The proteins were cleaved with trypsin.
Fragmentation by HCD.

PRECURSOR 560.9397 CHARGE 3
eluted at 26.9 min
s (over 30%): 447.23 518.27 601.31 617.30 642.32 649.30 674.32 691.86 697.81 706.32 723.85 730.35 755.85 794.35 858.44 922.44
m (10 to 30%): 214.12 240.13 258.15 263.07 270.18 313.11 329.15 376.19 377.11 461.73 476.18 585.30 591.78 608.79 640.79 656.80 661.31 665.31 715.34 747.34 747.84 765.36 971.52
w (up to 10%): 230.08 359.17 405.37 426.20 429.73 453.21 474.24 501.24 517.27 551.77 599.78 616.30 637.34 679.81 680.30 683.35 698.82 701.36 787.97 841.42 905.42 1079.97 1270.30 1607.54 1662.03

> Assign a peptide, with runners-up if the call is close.
AVVNDM[Oxidation]IKEM[Oxidation]AASRN
Assignment confidence: very high, 99%
Not ruled out: none in contention

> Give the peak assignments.
mz,ion
723.85,y13-CH4SO(2+)
706.32,y12(2+)
755.85,y13(2+)
674.32,y12-CH4SO(2+)
518.27,y5
794.35,y7
858.44,y8-CH4SO
617.30,y11-CH4SO(2+)
649.30,y11(2+)
730.35,y7-CH4SO
922.44,y8
601.31,y6-CH4SO
447.23,y4
697.81,y12-NH3(2+)
665.31,y6
591.78,y10(2+)
377.11,internal NDM[Oxidation]
376.19,y3
263.07,internal DM[Oxidation]
747.84,y13-NH3(2+) M+1
461.73,y8(2+)
747.34,y13-NH3(2+)
214.12,internal VN
640.79,y11-NH3(2+)
329.15,internal VND
476.18,internal VNDM[Oxidation]
270.18,b3
971.52,y9-CH4SO
258.15,internal KE
240.13,internal KE-H2O
608.79,b11-H2O(2+)
230.08,internal ND
905.42,y8-NH3
429.73,y8-CH4SO(2+)
453.21,y8-NH3(2+)
501.24,y5-NH3
359.17,y3-NH3

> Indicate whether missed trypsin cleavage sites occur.
Yes, 2: after K8 and R14.

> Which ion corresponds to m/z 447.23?
m/z 447.23 corresponds to y4, i.e. the last 4 residues (ASRN), charge 1+.